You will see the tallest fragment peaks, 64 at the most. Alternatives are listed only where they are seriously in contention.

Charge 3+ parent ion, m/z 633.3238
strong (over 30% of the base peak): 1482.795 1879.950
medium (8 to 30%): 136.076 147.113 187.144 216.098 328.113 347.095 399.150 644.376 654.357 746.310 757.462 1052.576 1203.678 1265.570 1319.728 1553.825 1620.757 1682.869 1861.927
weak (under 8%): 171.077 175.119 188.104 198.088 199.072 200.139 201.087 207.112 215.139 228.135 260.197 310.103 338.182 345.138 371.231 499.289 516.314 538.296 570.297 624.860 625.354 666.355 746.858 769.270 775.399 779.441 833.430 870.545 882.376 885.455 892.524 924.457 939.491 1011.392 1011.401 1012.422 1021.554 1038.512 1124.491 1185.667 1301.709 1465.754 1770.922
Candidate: QSEAYANIELLQQQIK with a sodium ion in place of a proton (+21.982 Da); the site is not settled (very likely, 90%)
Measured neutral mass: 1896.950 Da
Interpreted peaks:
y1	147.113
y2	260.197
y4	516.314
y5	644.376
y6	757.462
y7	870.545
y8	1021.554
y10^2+	624.860
y11	1319.728
y12	1482.795
y13	1553.825
y14	1682.869
y15^2+	885.455
b2	216.098
b3	345.138
y3-NH3	371.231
y4-NH3	499.289
y11-H2O	1301.709
y12-NH3	1465.754
y14-NH3^2+	833.430
b2-H2O	198.088
b2-NH3	199.072
b3-NH3	328.113
b4-NH3	399.150
b7-H2O	746.310
b9-NH3	1011.401
b10-NH3	1124.491
b14-H2O	1620.757
a2	188.104
NI-CO internal	200.139
EA internal	201.087
NI internal	228.135
Imm-Y	136.076

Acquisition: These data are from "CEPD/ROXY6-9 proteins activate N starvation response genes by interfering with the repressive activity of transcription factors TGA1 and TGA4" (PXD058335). The origin of the sample is Arabidopsis thaliana. Roots labeled with 150 µM biotin for 1 h; streptavidin bead enrichment of biotinylated proteins, SDS-PAGE in-gel trypsin digest, C18 StageTip cleanup; nanoLC-MS/MS on Q Exactive HF, DDA top10 HCD. Experimental condition: strain: Col-0; material: root; treatment: biotin 150 µM, 1 h; extract: streptavidin pull-down of biotinylated proteins. Proteolytic enzyme: trypsin. The measurements were made on Q Exactive HF. Fragments with a clear isotope pattern were recalculated as singly charged ions.